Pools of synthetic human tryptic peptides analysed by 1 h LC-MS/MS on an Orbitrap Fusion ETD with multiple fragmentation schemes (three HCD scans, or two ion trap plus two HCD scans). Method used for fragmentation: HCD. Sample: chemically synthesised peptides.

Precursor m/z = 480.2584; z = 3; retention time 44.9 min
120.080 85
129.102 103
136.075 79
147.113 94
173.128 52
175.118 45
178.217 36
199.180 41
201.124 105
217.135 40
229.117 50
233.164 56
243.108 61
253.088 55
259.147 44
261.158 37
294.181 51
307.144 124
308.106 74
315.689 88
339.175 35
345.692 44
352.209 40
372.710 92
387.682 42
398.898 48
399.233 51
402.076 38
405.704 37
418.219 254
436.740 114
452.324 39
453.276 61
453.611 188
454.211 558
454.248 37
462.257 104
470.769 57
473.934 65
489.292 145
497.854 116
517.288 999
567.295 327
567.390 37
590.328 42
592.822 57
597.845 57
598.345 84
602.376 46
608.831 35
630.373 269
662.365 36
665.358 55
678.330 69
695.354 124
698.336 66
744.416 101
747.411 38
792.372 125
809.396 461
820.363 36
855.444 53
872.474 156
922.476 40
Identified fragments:
120.080,imm. F
129.102,y1-H2O
147.113,y1
233.164,internal-IF-CO
243.108,internal-NQ
259.147,b4++
261.158,internal-IF
307.144,y2
308.106,internal-FC(+57.02)
315.689,b5++
372.710,b6++
418.219,b3
436.740,b7++
454.211,y3
489.292,a4
517.288,b4
567.295,y4
602.376,a5
630.373,b5
678.330,y5-NH3
695.354,y5
744.416,b6
792.372,y6-NH3
809.396,y6
855.444,b7-NH3
872.474,b7
922.476,y7
Likeliest peptide: RFNVLNQIFC(+57.02)K, 0.99
Molecular formula: C65H103N19O16S; Theoretical neutral mass: 1437.7551 Da; Observed mass: 1437.753 Da